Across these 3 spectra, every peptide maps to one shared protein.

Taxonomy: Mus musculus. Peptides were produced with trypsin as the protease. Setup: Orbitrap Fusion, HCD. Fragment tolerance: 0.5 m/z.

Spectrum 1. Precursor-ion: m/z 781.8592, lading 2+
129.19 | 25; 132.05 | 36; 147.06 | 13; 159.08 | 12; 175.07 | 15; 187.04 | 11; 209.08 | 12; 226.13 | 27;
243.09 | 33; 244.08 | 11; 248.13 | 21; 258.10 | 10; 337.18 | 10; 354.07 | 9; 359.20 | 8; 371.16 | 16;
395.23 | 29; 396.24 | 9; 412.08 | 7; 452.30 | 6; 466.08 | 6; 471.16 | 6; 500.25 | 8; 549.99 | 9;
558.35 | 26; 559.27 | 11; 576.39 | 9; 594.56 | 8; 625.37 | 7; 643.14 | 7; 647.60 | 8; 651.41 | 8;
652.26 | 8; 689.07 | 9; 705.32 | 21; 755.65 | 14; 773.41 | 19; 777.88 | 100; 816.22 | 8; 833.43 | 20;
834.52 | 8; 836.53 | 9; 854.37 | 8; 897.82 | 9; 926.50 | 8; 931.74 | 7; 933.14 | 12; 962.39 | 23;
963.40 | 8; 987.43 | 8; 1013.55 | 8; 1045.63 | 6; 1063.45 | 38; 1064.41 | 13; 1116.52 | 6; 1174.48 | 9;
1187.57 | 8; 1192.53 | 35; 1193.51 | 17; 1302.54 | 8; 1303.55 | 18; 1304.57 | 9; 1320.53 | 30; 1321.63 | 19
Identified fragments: 147.06: y1, 248.13: y2, 395.23: y3, 558.35: y4, 705.32: y5, 833.43: y6, 962.39: y7, 1063.45: y8, 1192.53: y9, 1320.53: y10, 243.09: b2, 371.16: b3, 500.25: b4, 816.22: y6-17, 1174.48: y9-18, 1302.54: y10-18, 1303.55: y10-17, 226.13: b2-17, 354.07: b3-17, 987.43: b8-18, 396.24: y3 isotope, 559.27: y4 isotope, 834.52: y6 isotope, 963.40: y7 isotope, 1064.41: y8 isotope, 1193.51: y9 isotope, 1304.57: y10-17 isotope, 1321.63: y10 isotope
Top hit: NQQETEQFYFTK
Reliability: almost certain
Also possible: none close

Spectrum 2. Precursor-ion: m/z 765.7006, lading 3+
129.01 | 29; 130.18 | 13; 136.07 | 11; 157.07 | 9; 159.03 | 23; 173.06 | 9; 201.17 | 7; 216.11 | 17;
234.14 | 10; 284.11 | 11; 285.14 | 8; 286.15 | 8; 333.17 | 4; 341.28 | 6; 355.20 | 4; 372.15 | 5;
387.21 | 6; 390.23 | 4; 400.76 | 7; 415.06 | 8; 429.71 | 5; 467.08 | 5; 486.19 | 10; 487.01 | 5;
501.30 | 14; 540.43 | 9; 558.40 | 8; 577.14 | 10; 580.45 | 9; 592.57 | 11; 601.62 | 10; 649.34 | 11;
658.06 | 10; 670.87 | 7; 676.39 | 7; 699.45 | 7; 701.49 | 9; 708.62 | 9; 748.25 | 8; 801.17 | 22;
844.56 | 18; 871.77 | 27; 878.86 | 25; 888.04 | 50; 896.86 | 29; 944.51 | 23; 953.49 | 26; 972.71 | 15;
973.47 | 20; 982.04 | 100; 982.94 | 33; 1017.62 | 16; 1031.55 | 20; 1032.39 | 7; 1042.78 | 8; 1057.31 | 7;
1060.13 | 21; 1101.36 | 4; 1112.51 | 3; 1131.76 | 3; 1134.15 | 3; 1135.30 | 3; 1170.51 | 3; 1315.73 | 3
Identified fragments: 234.14: y3, 333.17: y4, 390.23: y5, 1112.51: y23(2+), 577.14: b5, 429.71: b8(2+), 486.19: b9(2+), 558.40: b11(2+), 601.62: b12(2+), 1315.73: b13, 540.43: b16(3+), 896.86: b18(2+), 982.04: b20(2+), 1031.55: b21(2+), 1060.13: b22(2+), 159.03: y2-18, 216.11: y3-18, 372.15: y5-18, 201.17: b2-18, 844.56: b17-18(2+), 888.04: b18-18(2+), 944.51: b19-18(2+), 801.17: b7 or b16-18(2+), 953.49: b19(2+) or b9-18
Top hit: AFRSDSHGLGSSLTDSSSLGVGAS
Reliability: almost certain
Also possible: none close

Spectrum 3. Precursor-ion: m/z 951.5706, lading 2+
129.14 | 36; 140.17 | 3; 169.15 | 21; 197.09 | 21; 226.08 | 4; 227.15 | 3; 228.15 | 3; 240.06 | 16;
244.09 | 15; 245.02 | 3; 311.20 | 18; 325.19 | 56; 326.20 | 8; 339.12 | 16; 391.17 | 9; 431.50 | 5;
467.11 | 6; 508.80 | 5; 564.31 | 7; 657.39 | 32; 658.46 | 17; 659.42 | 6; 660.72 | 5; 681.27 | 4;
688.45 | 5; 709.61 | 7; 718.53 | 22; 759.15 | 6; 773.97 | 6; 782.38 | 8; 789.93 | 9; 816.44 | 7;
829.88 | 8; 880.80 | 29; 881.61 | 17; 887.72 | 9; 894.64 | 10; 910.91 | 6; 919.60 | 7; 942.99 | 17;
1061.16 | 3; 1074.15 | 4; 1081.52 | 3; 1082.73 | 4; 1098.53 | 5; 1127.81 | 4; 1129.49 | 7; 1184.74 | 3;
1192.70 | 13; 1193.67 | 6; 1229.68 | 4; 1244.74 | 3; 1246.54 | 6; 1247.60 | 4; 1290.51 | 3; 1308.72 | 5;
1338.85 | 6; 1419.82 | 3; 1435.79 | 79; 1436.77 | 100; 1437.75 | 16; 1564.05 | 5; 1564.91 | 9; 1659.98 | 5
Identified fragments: 244.09: y2, 391.17: y3, 688.45: y6, 1338.85: y12, 1435.79: y13, 718.53: y13(2+), 782.38: y14(2+), 880.80: y16(2+), 240.06: b3, 339.12: b4, 467.11: b5, 564.31: b6, 829.88: b16(2+), 129.14: y1-18, 226.08: y2-18, 311.20: a4
Top hit: AAPVKPPATRPKPTVFPK
Reliability: almost certain
Also possible: none close

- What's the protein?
  SLIT-ROBO Rho GTPase-activating protein 2 (Srgap2, Q91Z67).

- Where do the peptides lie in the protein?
  NQQETEQFYFTK (442-453), AFRSDSHGLGSSLTDSSSLGVGAS (849-872), AAPVKPPATRPKPTVFPK (1031-1048).

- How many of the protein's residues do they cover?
  54 of 1071 amino acid residues (5%).